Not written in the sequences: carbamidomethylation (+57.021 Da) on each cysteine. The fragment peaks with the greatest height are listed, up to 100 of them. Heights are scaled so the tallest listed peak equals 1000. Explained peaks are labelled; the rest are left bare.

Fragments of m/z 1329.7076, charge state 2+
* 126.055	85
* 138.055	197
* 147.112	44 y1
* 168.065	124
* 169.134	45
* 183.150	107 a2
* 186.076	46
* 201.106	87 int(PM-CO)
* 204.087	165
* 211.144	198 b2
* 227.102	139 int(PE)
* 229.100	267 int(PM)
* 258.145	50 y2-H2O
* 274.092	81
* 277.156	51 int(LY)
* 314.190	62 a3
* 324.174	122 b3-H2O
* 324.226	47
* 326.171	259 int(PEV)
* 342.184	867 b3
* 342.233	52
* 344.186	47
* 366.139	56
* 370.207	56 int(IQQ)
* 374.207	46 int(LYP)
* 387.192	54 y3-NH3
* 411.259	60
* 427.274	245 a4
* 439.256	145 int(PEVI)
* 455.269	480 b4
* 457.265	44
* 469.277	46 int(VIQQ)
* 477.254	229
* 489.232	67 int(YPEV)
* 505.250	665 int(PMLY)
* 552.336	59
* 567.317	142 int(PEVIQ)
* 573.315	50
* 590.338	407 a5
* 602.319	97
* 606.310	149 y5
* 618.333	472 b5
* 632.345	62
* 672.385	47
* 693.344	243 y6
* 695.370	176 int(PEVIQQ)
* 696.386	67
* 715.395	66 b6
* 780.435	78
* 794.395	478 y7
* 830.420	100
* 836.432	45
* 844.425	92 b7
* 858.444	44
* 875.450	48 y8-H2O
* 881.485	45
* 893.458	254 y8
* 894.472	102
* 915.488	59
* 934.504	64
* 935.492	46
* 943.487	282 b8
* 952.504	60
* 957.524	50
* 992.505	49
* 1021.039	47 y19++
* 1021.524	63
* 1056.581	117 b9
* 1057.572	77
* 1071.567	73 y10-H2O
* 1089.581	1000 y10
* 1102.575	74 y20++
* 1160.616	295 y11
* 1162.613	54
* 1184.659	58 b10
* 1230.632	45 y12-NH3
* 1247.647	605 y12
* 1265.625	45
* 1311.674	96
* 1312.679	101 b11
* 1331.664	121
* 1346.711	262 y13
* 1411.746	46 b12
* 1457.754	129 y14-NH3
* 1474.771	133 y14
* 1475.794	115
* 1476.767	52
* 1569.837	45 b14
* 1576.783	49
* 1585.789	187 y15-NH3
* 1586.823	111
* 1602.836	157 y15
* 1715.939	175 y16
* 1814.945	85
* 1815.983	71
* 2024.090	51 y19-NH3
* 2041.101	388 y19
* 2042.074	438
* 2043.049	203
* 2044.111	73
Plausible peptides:
1) LPMLYPEVIQQVSAPVVTSTTQEK (99%)
Chemical formula: C119H196N28O38S
Monoisotopic mass: 2657.3986 Da
Backbone bonds with an ion: 18 of 23
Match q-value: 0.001
Observed mass: 2657.401 Da
Residues the ladder does not order: L1-P2, P15-V16, T20-E23

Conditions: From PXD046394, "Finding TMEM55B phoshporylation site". Sample organism: Homo sapiens. Sample conditions: strain: U2OS; material: cells; genotype: TMEM55B wild type-GFP expression (adenovirus); extract: GFP pull-down, gel band, chymotrypsin digest. The instrument was Orbitrap Fusion Lumos, and the fragmentation method was HCD.